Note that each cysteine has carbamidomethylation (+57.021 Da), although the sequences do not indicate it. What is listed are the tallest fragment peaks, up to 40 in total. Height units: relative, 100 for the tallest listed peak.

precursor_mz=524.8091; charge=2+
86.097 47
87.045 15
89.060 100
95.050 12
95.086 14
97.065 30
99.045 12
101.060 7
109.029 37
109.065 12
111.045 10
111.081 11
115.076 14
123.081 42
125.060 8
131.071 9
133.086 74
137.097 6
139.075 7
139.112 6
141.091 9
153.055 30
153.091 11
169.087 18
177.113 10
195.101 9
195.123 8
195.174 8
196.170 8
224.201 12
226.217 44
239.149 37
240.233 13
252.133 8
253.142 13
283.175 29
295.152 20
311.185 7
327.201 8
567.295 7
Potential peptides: no reliable match

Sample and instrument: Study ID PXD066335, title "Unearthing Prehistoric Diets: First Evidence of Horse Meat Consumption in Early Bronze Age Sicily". The specimen is from Homo sapiens. Sample conditions: material: pottery residue (ceramic sherd powder); setting: archaeological site, Early Bronze Age ritual enclosure; time: Early Bronze Age (third millennium BCE); extract: sequential acidic and alkaline SDS extraction, pooled. Digested with trypsin. The mass spectrometer used for acquisition was Q Exactive Plus. The software merged each recognised isotope cluster into one peak at charge 1.